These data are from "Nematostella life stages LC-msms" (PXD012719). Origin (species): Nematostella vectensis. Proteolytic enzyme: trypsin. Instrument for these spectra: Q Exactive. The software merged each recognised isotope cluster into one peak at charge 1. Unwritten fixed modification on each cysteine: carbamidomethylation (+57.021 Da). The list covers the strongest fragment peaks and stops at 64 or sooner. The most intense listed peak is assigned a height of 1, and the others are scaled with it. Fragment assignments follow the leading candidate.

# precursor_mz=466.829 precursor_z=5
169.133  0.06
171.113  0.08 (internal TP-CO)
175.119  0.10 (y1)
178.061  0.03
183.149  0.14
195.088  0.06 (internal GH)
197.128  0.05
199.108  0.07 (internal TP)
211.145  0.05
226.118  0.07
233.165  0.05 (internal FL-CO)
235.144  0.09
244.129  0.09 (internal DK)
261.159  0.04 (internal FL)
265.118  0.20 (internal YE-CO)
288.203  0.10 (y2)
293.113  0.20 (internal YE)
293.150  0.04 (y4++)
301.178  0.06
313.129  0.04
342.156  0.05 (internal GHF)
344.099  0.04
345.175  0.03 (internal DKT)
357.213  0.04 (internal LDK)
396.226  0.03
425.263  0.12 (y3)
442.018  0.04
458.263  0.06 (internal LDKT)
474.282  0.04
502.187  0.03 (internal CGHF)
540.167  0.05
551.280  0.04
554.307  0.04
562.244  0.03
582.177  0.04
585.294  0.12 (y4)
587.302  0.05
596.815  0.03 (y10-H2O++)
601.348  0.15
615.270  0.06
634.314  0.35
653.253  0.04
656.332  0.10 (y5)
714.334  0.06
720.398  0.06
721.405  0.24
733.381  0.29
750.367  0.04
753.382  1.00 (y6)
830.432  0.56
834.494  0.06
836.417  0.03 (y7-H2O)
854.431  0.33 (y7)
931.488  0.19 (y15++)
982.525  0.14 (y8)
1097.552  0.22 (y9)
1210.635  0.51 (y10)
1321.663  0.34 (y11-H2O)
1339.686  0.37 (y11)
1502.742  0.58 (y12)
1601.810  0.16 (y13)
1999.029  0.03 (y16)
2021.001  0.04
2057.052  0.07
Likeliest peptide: NCGHFLVYELDKTPACHLR
Confidence in the match: near certain, 99%
Modified residues: only the fixed ones | Elemental formula: C102H156N30O29S2 | Theoretical neutral mass: 2329.1096 Da | Bonds covered: 15 of 18 | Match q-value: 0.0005 | Protein: UMOD/GP2/OIT3-like D8C domain-containing protein (NEMVEDRAFT_v1g242253, A7S1S9) | Species: Nematostella vectensis | Neutral mass: 2329.109 Da